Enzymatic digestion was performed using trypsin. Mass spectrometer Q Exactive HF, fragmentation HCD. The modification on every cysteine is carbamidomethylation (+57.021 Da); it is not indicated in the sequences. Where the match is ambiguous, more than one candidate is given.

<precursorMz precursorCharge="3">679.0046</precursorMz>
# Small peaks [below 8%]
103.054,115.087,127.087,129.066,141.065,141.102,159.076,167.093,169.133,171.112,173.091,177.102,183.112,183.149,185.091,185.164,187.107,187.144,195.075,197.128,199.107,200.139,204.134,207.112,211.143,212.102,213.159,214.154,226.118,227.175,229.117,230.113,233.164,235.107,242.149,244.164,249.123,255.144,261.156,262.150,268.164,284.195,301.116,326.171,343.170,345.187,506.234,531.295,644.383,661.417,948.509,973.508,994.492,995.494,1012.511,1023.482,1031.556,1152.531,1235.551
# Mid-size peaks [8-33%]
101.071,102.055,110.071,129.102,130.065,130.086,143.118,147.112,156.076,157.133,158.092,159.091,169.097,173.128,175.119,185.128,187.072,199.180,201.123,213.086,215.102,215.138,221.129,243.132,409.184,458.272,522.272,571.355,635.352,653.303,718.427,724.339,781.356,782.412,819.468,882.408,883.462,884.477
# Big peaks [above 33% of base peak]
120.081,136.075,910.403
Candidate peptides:
  RADYFAGELETFLLM[Oxidation]SR (confidence 99%)
Mods: oxidation on M15 | Molecular formula: C91H139N23O28S | Calculated monoisotopic mass: 2033.9881 Da | Mass error: +1.9 ppm | Bonds covered: 14 of 16 | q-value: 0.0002 | Observed mass: 2033.992 Da
Fragment assignments:
mz,ion
102.055,immonium E
120.081,immonium F
136.075,immonium Y
158.092,y1-NH3
175.119,y1
262.150,y2
343.170,b3
345.187,y3-CH4SO
409.184,y3
458.272,y4-CH4SO
506.234,b4
522.272,y4
571.355,y5-CH4SO
635.352,y5
653.303,b5
718.427,y6-CH4SO
724.339,b6
781.356,b7
782.412,y6
819.468,y7-CH4SO
882.408,a8
883.462,y7
910.403,b8
948.509,y8-CH4SO
994.492,y8-H2O
995.494,y8-NH3
1012.511,y8
1023.482,b9
1152.531,b10
1235.551,b11-H2O